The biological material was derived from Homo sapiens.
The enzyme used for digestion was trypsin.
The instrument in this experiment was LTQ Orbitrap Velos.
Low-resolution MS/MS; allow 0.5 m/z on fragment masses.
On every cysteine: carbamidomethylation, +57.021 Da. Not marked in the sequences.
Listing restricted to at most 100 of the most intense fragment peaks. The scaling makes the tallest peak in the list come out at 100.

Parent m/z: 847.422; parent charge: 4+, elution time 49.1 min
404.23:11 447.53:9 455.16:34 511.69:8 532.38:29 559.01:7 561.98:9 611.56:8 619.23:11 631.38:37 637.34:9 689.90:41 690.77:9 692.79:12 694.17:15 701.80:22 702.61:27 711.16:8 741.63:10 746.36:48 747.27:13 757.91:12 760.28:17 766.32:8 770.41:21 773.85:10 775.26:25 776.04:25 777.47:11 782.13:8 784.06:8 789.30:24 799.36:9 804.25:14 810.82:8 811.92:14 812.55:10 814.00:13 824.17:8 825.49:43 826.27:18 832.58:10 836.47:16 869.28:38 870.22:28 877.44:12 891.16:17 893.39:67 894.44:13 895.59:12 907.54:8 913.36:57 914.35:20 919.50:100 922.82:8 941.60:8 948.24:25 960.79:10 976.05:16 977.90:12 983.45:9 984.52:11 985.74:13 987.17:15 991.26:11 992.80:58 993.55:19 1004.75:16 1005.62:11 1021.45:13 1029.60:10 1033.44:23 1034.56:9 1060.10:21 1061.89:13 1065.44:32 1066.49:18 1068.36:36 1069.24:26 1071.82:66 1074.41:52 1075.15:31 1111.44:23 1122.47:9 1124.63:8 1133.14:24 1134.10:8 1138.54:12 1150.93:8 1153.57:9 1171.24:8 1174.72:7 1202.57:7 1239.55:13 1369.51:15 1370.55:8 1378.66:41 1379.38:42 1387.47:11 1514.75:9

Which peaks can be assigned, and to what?
404.23 (y3), 532.38 (y4), 631.38 (y5), 746.36 (y6), 893.39 (y7), 1021.45 (y8), 1122.47 (y9), 561.98 (y9 2+), 1378.66 (y12), 689.90 (y12 2+), 810.82 (y14 2+), 891.16 (y15 2+), 919.50 (y16 2+), 992.80 (y17 2+), 1074.41 (y18 2+), 1138.54 (y19 2+), 825.49 (y21 3+), 1068.36 (y27 3+), 455.16 (b4), 804.25 (b14 2+), 1133.14 (b20 2+), 1071.82 (b28 3+), 1174.72 (b21-H2O 2+), 913.36 (b8 or y23 3+), 1033.44 (b18 2+ or b27 3+), 747.27 (y6 isotope), 894.44 (y7 isotope)

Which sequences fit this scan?
#1 ALNRPPTYPTKYFGCELGAQTQFDVKNDR [99%]

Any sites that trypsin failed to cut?
Missed cleavage count: 2; located after K11 and K26.

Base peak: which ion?
Identity of m/z 919.50: y16 2+ - the last 16 residues (GCELGAQTQFDVKNDR), charge 2+.

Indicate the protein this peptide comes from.
Eukaryotic translation initiation factor 5 (EIF5, P55010), residues 45 to 73.

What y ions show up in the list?
y3, y4, y5, y6, y7, y8, y9, y12, y14, y15, y16, y17, y18, y19, y21 and y27.